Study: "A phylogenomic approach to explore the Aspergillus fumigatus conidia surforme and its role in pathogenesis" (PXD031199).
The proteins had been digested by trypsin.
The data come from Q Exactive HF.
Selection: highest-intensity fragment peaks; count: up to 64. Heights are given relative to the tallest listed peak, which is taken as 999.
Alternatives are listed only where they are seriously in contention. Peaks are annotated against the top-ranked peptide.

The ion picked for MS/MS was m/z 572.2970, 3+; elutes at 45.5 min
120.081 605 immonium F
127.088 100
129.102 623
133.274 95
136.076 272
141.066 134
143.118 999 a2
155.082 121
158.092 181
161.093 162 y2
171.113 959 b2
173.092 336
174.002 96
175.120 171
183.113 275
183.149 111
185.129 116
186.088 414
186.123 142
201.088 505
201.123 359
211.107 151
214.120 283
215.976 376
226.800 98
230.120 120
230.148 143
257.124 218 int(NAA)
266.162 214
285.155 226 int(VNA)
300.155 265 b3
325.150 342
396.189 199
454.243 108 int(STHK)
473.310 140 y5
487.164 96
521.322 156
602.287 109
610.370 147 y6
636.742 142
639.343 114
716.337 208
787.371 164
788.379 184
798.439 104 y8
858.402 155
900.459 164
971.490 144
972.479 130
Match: VAEVNAAFDSTHKALAA, probability 90%
Formula: C75H119N21O25
Calculated mass: 1713.8686 Da
Matched intensity: 34%
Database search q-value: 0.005
Source protein: Hydrophobic surface binding protein A-domain-containing protein (ALT_0314, A0AAN6BRX2)
Location: 159-175
Observed mass: 1713.869 Da
Stretches of unproven order: V1-A2, V4-D9, S10-T11, K13-L15